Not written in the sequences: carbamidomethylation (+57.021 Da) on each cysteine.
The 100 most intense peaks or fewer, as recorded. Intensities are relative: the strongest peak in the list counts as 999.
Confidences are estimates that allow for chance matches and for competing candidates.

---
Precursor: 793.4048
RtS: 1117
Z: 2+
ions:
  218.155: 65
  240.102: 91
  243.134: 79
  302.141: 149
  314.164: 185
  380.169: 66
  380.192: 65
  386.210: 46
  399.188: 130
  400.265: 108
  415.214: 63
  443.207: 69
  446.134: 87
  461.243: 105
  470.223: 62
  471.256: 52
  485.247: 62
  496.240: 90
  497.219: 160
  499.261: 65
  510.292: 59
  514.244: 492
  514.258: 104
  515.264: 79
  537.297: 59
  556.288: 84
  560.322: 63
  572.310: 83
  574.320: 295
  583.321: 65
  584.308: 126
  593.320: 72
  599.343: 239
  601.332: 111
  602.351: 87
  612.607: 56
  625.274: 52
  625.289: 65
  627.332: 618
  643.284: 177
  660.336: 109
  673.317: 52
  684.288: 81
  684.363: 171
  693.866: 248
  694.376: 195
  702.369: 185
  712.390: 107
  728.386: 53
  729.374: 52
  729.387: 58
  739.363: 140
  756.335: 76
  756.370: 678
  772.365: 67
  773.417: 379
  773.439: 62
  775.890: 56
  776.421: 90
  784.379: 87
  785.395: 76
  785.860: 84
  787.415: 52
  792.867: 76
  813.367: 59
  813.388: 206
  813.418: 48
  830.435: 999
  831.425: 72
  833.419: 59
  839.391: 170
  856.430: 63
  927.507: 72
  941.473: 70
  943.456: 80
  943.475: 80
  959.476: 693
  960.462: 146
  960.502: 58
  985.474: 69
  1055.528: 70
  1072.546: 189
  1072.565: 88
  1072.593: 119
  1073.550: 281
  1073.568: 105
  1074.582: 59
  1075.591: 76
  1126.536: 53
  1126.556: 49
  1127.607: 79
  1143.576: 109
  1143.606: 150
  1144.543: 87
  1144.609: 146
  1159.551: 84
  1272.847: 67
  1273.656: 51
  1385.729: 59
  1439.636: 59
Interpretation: AELEALEGAQINEAK - almost certain
Chemical formula: C67H112N18O26 | Monoisotopic mass: 1584.7995 Da | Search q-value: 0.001 | Protein's organism: Caulobacter vibrioides | Measured neutral mass: 1584.795 Da | Cleavage: one end was not made by the enzyme | Stretches of unproven order: A1-E2, N12-K15
Peak assignments: 243.134 (internal EL), 314.164 (b3), 443.207 (b4), 461.243 (y4), 496.240 (b5-18), 514.244 (b5), 572.310 (y11(2+)), 574.320 (y5), 599.343 (a6), 627.332 (b6), 684.363 (y6-18), 702.369 (y6), 756.370 (b7), 773.417 (y7), 813.388 (b8), 813.418 (y8-17), 830.435 (y8), 941.473 (y9-18), 959.476 (y9), 1055.528 (y10-17), 1072.565 (y10), 1073.568 (y10 M+1), 1126.556 (y11-17), 1143.606 (y11), 1144.609 (y11 M+1), 1385.729 (y13)

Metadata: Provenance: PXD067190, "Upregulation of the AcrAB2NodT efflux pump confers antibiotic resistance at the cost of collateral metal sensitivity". Sampled organism(s): Caulobacter vibrioides. For digestion, trypsin was used. Instrument of acquisition: timsTOF Pro.